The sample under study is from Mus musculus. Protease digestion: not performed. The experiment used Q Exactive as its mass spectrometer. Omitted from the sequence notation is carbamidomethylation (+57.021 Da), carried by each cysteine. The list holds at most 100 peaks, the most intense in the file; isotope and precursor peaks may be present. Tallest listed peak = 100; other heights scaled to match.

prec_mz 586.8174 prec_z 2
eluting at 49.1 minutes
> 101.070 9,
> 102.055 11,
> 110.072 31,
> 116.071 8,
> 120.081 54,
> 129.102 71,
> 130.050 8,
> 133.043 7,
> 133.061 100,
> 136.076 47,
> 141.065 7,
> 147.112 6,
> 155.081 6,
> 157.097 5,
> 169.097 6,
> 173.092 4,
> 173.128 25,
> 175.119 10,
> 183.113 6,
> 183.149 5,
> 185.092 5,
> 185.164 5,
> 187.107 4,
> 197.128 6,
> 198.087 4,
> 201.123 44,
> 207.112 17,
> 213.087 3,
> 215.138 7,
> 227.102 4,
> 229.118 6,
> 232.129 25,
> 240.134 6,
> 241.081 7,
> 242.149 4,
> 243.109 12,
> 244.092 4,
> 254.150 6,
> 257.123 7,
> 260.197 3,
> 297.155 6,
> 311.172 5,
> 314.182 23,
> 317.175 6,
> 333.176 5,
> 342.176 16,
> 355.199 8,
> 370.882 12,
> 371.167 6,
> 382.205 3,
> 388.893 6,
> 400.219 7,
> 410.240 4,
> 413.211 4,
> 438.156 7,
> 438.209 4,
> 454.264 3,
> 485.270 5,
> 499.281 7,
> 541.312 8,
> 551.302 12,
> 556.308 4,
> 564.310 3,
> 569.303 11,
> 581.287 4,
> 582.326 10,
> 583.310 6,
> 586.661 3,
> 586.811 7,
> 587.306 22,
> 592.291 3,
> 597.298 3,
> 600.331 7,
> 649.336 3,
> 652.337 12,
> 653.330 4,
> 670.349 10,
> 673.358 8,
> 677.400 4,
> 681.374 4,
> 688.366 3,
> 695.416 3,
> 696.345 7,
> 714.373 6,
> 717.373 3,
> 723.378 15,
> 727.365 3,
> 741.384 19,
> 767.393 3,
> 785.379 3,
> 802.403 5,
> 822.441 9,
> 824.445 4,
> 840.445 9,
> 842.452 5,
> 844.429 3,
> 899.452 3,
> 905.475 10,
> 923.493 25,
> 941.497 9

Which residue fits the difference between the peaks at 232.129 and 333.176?
The observed gap, 101.047, agrees with the residue mass of threonine (T), 101.048.

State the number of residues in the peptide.
Its length is 14 residues.

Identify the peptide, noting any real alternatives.
GGAGVGGITAVTVN (0.99)

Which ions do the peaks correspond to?
y1+ at 133.061, y2+ at 232.129, b12-H2O+ at 923.493, a5+ at 314.182, b10+ at 741.384, b5+ at 342.176, b10-H2O+ at 723.378, b9-H2O+ at 652.337, b4+ at 243.109, b8+ at 569.303, b9+ at 670.349, b12+ at 941.497, b11+ at 840.445, b11-H2O+ at 822.441, p++ at 586.811, y5-H2O+ at 485.270, y3+ at 333.176, b7-H2O+ at 438.209

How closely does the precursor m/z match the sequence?
Expected m/z 586.8171; deviation +0.5 ppm.

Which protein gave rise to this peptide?
Keratin, type II cytoskeletal 8 (Krt8, P11679), residues 62 to 75.